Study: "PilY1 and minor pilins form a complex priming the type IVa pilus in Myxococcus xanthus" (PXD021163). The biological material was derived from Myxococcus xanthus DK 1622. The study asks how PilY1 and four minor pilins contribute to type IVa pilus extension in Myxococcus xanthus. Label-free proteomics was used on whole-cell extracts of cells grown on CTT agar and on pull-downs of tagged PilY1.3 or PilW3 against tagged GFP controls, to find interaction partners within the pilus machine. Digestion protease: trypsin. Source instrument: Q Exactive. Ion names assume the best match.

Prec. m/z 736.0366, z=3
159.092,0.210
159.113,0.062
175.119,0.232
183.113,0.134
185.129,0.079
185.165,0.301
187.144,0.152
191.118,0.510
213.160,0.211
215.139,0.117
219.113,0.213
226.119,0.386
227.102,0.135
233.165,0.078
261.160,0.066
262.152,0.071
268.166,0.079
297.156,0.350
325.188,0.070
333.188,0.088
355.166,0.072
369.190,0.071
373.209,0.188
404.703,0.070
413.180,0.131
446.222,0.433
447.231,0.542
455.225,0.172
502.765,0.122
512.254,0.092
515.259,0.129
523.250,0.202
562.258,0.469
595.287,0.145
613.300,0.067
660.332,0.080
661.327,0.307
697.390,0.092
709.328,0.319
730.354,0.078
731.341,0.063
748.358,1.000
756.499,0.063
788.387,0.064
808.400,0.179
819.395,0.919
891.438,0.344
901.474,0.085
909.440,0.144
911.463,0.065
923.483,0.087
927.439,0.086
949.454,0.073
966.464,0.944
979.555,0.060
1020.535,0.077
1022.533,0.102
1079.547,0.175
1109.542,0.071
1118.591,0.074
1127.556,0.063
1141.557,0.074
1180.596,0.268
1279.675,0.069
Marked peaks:
175.12: y1 +R
262.15: y2 +S
333.19: y3 +A
447.23: y4 +N
562.26: y5 +D
661.33: y6 +V
748.36: y7 +S
819.40: y8 +A
966.46: y9 +F
1079.55: y10 +L
1180.60: y11 +T
1279.68: y12 +V
219.11: b2 +AF
515.26: b5 +PQA
927.44: b8 +PEW
1127.56: b10 +VT
595.29: b6-17
1109.54: b10-18
191.12: a2
730.35: p-17^3
187.14: internal TL-28
215.14: internal TL
226.12: internal PQ
227.10: internal PE
233.17: internal LF-28
261.16: internal LF
297.16: internal PQA
413.18: internal PEW
512.25: internal PEWV
523.25: internal PQAPE
613.30: internal PEWVT
709.33: internal PQAPEW
159.09: imm(W)
Candidate: AFPQAPEWVTLFASVDNASR (prob. 0.99)
Chemical formula: C101H148N26O30
Theoretical neutral mass: 2205.0855 Da
Mass error: +1.1 ppm
Cleavages seen: 14 of 19
Protein match: Semialdehyde dehydrogenase family protein (MXAN_2560, Q1D994)
Residues: 307-326
Organism: Myxococcus xanthus
Measured neutral mass: 2205.088 Da